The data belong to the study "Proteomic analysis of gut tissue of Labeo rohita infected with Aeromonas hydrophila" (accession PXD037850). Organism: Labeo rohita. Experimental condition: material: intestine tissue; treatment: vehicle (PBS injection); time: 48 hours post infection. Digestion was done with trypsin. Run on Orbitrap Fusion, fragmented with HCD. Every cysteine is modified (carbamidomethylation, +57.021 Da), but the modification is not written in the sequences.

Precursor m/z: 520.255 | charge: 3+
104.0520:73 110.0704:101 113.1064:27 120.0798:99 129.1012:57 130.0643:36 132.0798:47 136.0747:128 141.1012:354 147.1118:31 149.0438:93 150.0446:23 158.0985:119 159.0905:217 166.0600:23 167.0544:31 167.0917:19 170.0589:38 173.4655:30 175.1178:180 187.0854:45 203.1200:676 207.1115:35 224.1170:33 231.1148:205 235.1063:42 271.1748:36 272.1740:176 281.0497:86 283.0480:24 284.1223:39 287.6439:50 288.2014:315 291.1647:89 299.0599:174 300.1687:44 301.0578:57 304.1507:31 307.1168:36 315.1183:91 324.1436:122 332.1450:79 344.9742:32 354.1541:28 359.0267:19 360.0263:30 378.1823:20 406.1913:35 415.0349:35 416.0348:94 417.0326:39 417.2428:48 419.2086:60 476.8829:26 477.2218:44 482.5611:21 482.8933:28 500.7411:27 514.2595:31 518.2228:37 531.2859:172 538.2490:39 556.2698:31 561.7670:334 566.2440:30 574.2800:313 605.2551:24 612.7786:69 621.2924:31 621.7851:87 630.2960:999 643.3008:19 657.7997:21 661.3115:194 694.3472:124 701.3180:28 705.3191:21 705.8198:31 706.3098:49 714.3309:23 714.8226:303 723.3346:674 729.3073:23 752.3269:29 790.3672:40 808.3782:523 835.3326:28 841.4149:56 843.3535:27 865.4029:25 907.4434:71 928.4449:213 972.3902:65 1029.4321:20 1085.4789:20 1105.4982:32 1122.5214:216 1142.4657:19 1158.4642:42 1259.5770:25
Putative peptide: no peptide assigned